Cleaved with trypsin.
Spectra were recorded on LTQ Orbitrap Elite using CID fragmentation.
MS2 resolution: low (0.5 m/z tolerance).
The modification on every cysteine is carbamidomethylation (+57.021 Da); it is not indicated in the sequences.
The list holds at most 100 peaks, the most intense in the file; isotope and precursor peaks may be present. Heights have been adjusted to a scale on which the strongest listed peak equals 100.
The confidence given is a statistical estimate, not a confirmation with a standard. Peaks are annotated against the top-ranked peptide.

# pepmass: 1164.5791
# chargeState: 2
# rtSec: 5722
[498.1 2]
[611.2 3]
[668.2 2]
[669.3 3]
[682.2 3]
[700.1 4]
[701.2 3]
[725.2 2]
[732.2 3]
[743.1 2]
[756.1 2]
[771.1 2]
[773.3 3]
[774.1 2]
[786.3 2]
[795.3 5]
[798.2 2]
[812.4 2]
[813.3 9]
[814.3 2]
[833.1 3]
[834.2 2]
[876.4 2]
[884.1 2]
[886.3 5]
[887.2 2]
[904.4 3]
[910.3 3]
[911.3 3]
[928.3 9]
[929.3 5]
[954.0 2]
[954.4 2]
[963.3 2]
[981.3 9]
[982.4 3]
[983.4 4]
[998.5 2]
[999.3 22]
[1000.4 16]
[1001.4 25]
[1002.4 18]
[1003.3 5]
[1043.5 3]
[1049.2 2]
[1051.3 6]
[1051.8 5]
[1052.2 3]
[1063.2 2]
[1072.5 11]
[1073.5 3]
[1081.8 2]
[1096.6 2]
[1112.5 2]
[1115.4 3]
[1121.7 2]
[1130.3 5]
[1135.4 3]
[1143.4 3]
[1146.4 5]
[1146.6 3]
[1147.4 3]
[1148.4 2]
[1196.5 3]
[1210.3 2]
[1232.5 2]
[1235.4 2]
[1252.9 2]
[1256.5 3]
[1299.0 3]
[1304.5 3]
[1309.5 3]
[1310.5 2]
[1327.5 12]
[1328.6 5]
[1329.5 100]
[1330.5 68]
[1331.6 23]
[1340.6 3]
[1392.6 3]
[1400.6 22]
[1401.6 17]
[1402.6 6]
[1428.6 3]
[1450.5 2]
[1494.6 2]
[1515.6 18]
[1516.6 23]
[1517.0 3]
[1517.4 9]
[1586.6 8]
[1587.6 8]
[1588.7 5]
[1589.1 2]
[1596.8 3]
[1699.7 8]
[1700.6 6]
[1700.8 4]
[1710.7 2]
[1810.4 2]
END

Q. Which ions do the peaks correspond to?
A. y12 (1329.5), y12 isotope (1330.5), y9 (1001.4), y13 (1400.6), b10 (999.3), y14 (1515.6), y9 isotope (1002.4), y13 isotope (1401.6), b10 isotope (1000.4), b13 (1327.5), y10 (1072.5), b8 (813.3), b10-H2O (981.3), b9 (928.3), y15 isotope (1587.6), y15 (1586.6), y16 (1699.7), y16 isotope (1700.6), y8-H2O (886.3), b13 isotope (1328.6), b9 isotope (929.3), b8-H2O (795.3), y9-H2O (983.4), b9-H2O (910.3), b13-H2O (1309.5), y10 isotope (1073.5), b12 (1256.5), y6 (732.2), y8 (904.4), b6-H2O (611.2), b13-H2O isotope (1310.5), y11 (1232.5), b8 isotope (814.3)

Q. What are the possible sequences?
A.
1. LIEGSELADAPCAPATLEMLAR	99%

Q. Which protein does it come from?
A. PrkA family serine protein kinase (A4A59_05830, A0A154I7Q3, Rhizobium leguminosarum), residues 348 to 369; it is shared, with other genes numbering 5.

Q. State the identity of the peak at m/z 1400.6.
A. The peak at m/z 1400.6 is assigned to y13, which represents the last 13 residues (APCAPATLEMLAR), charge 1+.

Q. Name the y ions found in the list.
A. y6, y8, y9, y10, y11, y12, y13, y14, y15 and y16.